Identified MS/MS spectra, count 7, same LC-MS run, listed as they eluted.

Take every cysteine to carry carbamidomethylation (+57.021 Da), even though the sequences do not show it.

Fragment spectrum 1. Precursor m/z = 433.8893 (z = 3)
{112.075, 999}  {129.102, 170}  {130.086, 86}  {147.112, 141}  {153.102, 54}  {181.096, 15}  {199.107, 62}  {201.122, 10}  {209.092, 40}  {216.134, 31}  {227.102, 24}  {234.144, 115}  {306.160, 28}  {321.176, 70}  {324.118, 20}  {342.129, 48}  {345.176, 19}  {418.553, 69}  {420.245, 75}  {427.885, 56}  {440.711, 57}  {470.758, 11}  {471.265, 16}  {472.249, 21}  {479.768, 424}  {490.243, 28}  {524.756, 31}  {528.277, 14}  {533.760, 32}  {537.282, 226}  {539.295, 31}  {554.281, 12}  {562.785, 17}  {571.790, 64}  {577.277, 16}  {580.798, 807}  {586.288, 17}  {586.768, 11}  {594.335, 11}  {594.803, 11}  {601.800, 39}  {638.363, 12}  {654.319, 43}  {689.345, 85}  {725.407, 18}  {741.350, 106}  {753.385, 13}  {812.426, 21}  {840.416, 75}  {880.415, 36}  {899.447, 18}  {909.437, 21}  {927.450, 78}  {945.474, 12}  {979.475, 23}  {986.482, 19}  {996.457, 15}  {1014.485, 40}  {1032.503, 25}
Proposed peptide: [Acetyl]-PSDLRPGDVSSK, firm
Peak annotations: y1 +K at 147.112; y2 +S at 234.144; y3 +S at 321.176; y4 +V at 420.245; y7 +PGD at 689.345; y7++ at 345.176; y9++ +LR at 479.768; y10++ +D at 537.282; y11++ +S at 580.798; b2 +[Acetyl]-PS at 227.102; b3 +D at 342.129; b5++ +LR at 306.160; b8 +PGD at 880.415; b8++ at 440.711; b9 +V at 979.475; b9++ at 490.243; b10++ +S at 533.760; b11++ +S at 577.277; y1-H2O at 129.102; y1-NH3 at 130.086; y2-H2O at 216.134; y9-H2O++ at 470.758; y10-H2O++ at 528.277; y11-H2O++ at 571.790; b2-H2O at 209.092; b3-H2O at 324.118; b10-H2O++ at 524.756; a1 at 112.075; a2 at 199.107; parent-H2O+++ at 427.885; int SDLR at 472.249

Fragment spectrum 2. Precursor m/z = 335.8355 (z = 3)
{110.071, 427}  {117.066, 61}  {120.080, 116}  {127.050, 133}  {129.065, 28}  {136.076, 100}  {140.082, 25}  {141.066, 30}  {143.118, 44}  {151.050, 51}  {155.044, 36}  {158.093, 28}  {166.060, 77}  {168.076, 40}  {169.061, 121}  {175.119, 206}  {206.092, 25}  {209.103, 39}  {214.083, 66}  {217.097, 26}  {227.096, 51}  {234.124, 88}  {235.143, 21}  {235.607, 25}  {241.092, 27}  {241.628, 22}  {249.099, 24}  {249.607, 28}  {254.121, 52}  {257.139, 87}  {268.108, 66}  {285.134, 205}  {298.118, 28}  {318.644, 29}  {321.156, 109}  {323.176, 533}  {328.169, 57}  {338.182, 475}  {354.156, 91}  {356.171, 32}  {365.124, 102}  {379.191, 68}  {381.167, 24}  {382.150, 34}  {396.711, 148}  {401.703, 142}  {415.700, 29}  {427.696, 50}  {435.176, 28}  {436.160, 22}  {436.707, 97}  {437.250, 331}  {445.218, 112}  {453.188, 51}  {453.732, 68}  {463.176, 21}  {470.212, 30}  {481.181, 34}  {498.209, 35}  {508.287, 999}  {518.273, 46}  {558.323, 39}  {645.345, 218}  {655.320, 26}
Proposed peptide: [Acetyl]-GNFHAVYR, firm
Peak annotations: y1 +R at 175.119; y2 +Y at 338.182; y3 +V at 437.250; y4 +A at 508.287; y5 +H at 645.345; y5++ at 323.176; y6++ +F at 396.711; y7++ +N at 453.732; b2 +[Acetyl]-GN at 214.083; b4 +FH at 498.209; b4++ at 249.607; y1-NH3 at 158.093; y2-NH3 at 321.156; y7-NH3++ at 445.218; b4-NH3 at 481.181; b4-NH3++ at 241.092; a4 at 470.212; int HA at 209.103; int FH-CO at 257.139; int FH at 285.134; int FHA at 356.171; immonium H at 110.071; immonium F at 120.080; immonium Y at 136.076

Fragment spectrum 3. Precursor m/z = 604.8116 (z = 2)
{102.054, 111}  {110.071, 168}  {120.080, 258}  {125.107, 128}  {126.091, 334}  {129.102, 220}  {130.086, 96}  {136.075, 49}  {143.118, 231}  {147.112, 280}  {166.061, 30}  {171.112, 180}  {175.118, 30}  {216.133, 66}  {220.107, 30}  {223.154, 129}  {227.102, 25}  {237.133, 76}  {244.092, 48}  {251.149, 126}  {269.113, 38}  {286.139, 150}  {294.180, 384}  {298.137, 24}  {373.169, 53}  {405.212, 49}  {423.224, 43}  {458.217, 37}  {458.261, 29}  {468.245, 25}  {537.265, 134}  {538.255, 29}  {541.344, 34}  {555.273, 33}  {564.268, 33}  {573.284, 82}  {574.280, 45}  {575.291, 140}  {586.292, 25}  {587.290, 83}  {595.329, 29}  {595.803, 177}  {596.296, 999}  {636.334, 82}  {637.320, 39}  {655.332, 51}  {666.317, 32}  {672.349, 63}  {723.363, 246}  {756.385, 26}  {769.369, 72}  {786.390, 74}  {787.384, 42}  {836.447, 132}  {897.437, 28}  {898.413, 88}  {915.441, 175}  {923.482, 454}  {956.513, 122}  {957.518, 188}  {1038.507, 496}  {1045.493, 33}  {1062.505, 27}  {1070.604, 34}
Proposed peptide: [Acetyl]-KDSLSVNEFK, firm
Peak annotations: y1 +K at 147.112; y2 +F at 294.180; y3 +E at 423.224; y4 +N at 537.265; y5 +V at 636.334; y6 +S at 723.363; y7 +L at 836.447; y8 +S at 923.482; y9 +D at 1038.507; b1 +[Acetyl]-K at 171.112; b2 +D at 286.139; b3 +S at 373.169; b5 +LS at 573.284; b6 +V at 672.349; b7 +N at 786.390; b8 +E at 915.441; b8++ at 458.217; b9 +F at 1062.505; y1-H2O at 129.102; y1-NH3 at 130.086; y3-H2O at 405.212; b2-NH3 at 269.113; b4-H2O at 468.245; b5-H2O at 555.273; b6-NH3 at 655.332; b7-NH3 at 769.369; b8-H2O at 897.437; b8-NH3 at 898.413; b9-NH3 at 1045.493; a1 at 143.118; parent-H2O++ at 595.803; parent-NH3++ at 596.296; int NE at 244.092; immonium E at 102.054; immonium F at 120.080

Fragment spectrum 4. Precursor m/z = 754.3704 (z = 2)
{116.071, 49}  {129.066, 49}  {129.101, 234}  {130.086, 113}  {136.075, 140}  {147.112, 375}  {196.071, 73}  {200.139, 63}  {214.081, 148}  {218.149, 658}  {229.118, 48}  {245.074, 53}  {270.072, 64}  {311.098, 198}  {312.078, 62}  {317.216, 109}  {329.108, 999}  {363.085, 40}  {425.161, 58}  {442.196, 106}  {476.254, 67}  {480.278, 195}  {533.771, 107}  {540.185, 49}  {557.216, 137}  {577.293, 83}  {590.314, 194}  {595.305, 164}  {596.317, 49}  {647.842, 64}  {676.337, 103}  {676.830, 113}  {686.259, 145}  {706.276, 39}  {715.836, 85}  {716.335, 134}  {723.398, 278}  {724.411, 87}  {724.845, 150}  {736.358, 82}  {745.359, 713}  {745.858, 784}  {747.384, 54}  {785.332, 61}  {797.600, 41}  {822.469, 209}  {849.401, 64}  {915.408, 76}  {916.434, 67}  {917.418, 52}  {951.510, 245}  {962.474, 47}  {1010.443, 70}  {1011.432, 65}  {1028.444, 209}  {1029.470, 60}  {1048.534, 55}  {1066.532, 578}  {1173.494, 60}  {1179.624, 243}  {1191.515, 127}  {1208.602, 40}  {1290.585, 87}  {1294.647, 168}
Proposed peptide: [Acetyl]-NGDLDEVKDYVAK, firm
Peak annotations: y1 +K at 147.112; y2 +A at 218.149; y3 +V at 317.216; y4 +Y at 480.278; y5 +D at 595.305; y6 +K at 723.398; y7 +V at 822.469; y8 +E at 951.510; y8++ at 476.254; y9 +D at 1066.532; y9++ at 533.771; y10 +L at 1179.624; y10++ at 590.314; y11 +D at 1294.647; y12++ +G at 676.337; b2 +[Acetyl]-NG at 214.081; b3 +D at 329.108; b4 +L at 442.196; b5 +D at 557.216; b6 +E at 686.259; b7 +V at 785.332; b9 +KD at 1028.444; b10 +Y at 1191.515; b11 +V at 1290.585; y1-H2O at 129.101; y1-NH3 at 130.086; y2-H2O at 200.139; y5-H2O at 577.293; y9-H2O at 1048.534; b2-H2O at 196.071; b3-H2O at 311.098; b3-NH3 at 312.078; b4-NH3 at 425.161; b5-NH3 at 540.185; b9-H2O at 1010.443; b9-NH3 at 1011.432; b10-H2O at 1173.494; a1 at 129.066; parent-H2O++ at 745.359; parent-NH3++ at 745.858; int DL at 229.118; int DE at 245.074; immonium Y at 136.075

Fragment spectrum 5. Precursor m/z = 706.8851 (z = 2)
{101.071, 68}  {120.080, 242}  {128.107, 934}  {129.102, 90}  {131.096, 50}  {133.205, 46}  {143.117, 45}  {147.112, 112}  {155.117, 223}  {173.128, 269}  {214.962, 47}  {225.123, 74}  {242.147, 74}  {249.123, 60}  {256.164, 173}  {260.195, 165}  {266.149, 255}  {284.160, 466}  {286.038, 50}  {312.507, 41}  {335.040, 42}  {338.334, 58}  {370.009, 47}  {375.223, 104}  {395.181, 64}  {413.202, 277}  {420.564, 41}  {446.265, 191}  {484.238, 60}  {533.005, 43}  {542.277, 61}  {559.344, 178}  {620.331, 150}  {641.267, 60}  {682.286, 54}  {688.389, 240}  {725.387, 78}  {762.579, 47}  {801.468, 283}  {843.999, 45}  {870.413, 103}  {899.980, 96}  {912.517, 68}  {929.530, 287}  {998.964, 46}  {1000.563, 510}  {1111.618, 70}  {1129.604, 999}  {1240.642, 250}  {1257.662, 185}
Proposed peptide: [Acetyl]-LQEAQLELADIK, firm
Peak annotations: y1 +K at 147.112; y2 +I at 260.195; y3 +D at 375.223; y4 +A at 446.265; y5 +L at 559.344; y6 +E at 688.389; y7 +L at 801.468; y8 +Q at 929.530; y9 +A at 1000.563; y10 +E at 1129.604; y11 +Q at 1257.662; b2 +[Acetyl]-LQ at 284.160; b3 +E at 413.202; b4 +A at 484.238; b6 +QL at 725.387; y1-H2O at 129.102; y11-NH3 at 1240.642; y11-H2O++ at 620.331; b2-H2O at 266.149; a1 at 128.107; a2 at 256.164; int QL at 242.147; immonium Q at 101.071

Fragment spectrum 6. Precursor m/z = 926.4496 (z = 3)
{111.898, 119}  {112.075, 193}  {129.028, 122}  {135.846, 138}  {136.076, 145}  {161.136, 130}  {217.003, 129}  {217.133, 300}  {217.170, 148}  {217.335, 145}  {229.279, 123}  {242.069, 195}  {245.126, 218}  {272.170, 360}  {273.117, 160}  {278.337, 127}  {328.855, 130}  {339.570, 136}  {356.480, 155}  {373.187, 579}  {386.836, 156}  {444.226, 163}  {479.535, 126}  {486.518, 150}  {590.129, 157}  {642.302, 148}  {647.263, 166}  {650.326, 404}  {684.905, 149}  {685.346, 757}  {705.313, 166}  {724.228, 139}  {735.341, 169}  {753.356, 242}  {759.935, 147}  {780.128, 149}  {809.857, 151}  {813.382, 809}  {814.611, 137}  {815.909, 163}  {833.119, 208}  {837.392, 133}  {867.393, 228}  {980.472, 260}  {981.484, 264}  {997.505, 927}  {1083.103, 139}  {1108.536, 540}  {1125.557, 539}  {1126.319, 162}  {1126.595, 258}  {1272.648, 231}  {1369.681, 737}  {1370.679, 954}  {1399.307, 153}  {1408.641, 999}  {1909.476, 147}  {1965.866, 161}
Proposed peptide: [Acetyl]-PVFTHENIQGGGEPFQALYNYTPR, good
Peak annotations: y2 +PR at 272.170; y5 +NYT at 650.326; y6 +Y at 813.382; y8 +AL at 997.505; y9 +Q at 1125.557; y10 +F at 1272.648; y11 +P at 1369.681; y11++ at 685.346; b6 at 753.356; b7 +N at 867.393; b8 +I at 980.472; b9 +Q at 1108.536; b13 at 1408.641; b6-H2O at 735.341; a1 at 112.075; int PF-CO at 217.133; int PF at 245.126; int PFQ at 373.187; immonium Y at 136.076; y11 M+1 at 1370.679

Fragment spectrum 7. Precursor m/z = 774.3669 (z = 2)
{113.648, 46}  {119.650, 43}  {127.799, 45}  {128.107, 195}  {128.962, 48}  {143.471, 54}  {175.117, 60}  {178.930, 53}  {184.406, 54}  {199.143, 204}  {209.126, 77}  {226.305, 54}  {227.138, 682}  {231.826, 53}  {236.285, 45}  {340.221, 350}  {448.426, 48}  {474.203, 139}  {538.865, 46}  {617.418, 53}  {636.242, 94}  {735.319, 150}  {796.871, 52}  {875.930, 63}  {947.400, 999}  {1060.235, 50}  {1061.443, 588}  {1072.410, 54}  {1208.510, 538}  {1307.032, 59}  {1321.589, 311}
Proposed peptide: [Acetyl]-LALFNPDVCWDR, firm
Peak annotations: y1 +R at 175.117; y5 at 735.319; y7 +PD at 947.400; y7++ at 474.203; y8 +N at 1061.443; y9 +F at 1208.510; y10 +L at 1321.589; b2 +[Acetyl]-LA at 227.138; b3 +L at 340.221; b2-H2O at 209.126; a1 at 128.107; a2 at 199.143

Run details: Sample: Homo sapiens. The sample was digested using trypsin. Precursor fragmentation: HCD.